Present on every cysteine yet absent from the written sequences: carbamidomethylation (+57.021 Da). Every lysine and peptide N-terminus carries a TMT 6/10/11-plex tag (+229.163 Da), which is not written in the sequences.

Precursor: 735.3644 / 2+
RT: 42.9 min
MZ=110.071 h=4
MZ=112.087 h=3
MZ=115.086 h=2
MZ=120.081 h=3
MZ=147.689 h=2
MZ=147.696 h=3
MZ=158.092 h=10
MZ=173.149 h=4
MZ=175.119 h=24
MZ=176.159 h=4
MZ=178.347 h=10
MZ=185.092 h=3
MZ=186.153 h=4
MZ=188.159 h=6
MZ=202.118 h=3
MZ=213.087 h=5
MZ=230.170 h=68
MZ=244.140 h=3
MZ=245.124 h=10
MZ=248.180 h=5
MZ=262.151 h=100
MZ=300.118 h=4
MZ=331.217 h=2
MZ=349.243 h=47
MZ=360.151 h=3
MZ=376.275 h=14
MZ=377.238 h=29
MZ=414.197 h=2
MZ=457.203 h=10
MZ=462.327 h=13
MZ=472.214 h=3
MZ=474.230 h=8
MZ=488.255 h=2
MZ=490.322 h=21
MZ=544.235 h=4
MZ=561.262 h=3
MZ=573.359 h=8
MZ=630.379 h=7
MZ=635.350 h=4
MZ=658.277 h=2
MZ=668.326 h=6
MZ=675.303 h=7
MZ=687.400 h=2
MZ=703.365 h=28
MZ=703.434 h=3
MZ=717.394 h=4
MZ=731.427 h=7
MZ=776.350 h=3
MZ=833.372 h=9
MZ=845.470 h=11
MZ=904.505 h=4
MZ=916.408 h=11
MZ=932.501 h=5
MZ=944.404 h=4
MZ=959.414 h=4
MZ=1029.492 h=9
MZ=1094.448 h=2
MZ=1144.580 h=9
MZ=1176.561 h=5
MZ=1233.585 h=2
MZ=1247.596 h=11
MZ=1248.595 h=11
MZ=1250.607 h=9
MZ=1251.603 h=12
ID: FLM[Oxidation]GTNSPDSR - confident
Modifications: oxidation on M3; Chemical formula: C59[13C]4H101N16[15N]O21S; Share of listed intensity explained: 76%; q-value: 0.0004; Protein match: Inactive C-alpha-formylglycine-generating enzyme 2 (SUMF2, Q8NBJ7); Position in protein: 38-48; Species: Homo sapiens; Residues whose order the peaks leave open: P8-D9
Identified fragments:
| m/z | ion |
|---|---|
| 112.087 | Imm-R-NH3 |
| 120.081 | Imm-F |
| 158.092 | y1-NH3 |
| 175.119 | y1 |
| 185.092 | int. SP |
| 213.087 | int. PD |
| 230.170 | tag ion |
| 244.140 | y2-H2O |
| 245.124 | y2-NH3 |
| 262.151 | y2 |
| 300.118 | int. SPD |
| 349.243 | a1 |
| 360.151 | y3-NH3 |
| 377.238 | b1 |
| 457.203 | y4-NH3 |
| 462.327 | a2 |
| 474.230 | y4 |
| 490.322 | b2 |
| 544.235 | y5-NH3 |
| 561.262 | y5 |
| 573.359 | b3-CH4SO |
| 630.379 | b4-CH4SO |
| 658.277 | y6-NH3 |
| 675.303 | y6 |
| 703.365 | parent-CH4SO²⁺ |
| 731.427 | b5-CH4SO |
| 776.350 | y7 |
| 833.372 | y8 |
| 845.470 | b6-CH4SO |
| 916.408 | y9-CH4SO |
| 932.501 | b7-CH4SO |
| 1029.492 | y10-CH4SO |
| 1144.580 | b9-CH4SO |

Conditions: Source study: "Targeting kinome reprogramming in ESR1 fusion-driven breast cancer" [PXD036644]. The study covers Homo sapiens and Mus musculus. For digestion, trypsin was used. Recorded with HCD fragmentation (instrument: LTQ Orbitrap).